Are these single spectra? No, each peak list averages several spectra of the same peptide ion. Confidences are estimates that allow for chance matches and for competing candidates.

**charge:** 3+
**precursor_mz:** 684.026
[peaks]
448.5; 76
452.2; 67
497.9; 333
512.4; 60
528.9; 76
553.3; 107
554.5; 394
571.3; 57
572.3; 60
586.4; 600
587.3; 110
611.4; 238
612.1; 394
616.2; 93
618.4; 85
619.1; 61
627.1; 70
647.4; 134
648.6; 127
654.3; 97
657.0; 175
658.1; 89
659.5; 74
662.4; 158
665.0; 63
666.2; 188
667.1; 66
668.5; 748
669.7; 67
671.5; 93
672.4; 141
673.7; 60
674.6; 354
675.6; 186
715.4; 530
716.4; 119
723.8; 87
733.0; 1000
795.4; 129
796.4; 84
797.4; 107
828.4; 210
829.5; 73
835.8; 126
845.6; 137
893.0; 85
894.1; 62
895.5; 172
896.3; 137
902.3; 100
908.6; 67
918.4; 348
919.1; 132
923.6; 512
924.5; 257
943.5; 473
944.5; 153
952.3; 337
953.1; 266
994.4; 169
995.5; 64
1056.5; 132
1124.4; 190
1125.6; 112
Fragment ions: 586.4 y5 | 715.4 y6 +E | 828.4 y7 +I | 943.5 y8 +D | 1056.5 y9 +L | 528.9 y9++ | 835.8 y15++ | 895.5 b8 | 448.5 b8++ | 994.4 b9 +V | 497.9 b9++ | 554.5 b10++ +L | 612.1 b11++ +D | 668.5 b12++ +I | 733.0 b13++ +E | 845.6 b15++ +PQ | 952.3 b17++ +TL | 659.5 b12-H2O++ | 587.3 y5 isotope | 716.4 y6 isotope | 829.5 y7 isotope | 944.5 y8 isotope | 995.5 b9 isotope
ID: IHEC(cam)GQVAVLDIEPQTLK
Conf.: 99%

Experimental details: The sample originates from Rattus norvegicus. Peptide fragmentation: CID. Expect fragment mass errors of up to 0.5 m/z.